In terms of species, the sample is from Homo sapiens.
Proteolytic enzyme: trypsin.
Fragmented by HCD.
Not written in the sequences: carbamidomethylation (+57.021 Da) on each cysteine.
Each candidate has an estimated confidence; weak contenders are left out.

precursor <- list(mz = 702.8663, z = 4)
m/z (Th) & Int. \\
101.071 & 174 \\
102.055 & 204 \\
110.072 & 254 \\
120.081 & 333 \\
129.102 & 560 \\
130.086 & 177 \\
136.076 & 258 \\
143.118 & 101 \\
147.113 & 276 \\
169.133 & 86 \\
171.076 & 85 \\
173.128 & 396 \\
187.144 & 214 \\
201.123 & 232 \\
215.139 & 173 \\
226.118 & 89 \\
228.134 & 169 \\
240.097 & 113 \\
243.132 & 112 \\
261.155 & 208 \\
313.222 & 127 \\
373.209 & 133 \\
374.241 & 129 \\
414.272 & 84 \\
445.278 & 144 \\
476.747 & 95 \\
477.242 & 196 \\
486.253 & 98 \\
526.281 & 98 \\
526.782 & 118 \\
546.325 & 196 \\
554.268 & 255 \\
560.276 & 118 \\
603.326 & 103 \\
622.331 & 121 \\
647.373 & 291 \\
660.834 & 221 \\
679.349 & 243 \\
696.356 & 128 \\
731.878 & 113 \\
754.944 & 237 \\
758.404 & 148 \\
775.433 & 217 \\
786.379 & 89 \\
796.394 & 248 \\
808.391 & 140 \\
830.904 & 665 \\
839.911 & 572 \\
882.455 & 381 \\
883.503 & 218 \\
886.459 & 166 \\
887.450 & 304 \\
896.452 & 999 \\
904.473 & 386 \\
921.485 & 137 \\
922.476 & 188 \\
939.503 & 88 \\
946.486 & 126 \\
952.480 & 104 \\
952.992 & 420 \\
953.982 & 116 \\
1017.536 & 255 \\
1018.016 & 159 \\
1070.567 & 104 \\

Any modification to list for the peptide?
None.

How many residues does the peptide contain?
Residue count: 25.

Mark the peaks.
896.452 = b16 2+ | 830.904 = b15-H2O 2+ | 839.911 = b15 2+ | 129.102 = y1-H2O | 952.992 = b17 2+ | 173.128 = int. SL-CO | 904.473 = y8 | 887.450 = y8-NH3 | 647.373 = y6 | 147.113 = y1 | 110.072 = imm H | 796.394 = b14 2+ | 201.123 = int. SL | 660.834 = b11 2+ | 775.433 = y7 | 261.155 = y2 | 102.055 = imm E | 546.325 = y5 | 130.086 = y1-NH3 | 101.071 = imm Q | 215.139 = int. IE-CO | 228.134 = int. LN | 886.459 = y8-H2O | 758.404 = y7-NH3 | 445.278 = y4 | 374.241 = y3 | 696.356 = b12 2+ | 560.276 = b15 3+ | 731.878 = b13 2+ | 243.132 = int. IE | 603.326 = b10 2+

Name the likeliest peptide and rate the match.
ALVERLRDHDDAAESLIEQTTALNK, probability 99%
Likely also present: NSDRTPLVSVLLEGPPHSGK [z=3] - 622.331 = y6 | 679.349 = y7 | 808.391 = y8 | 921.485 = y9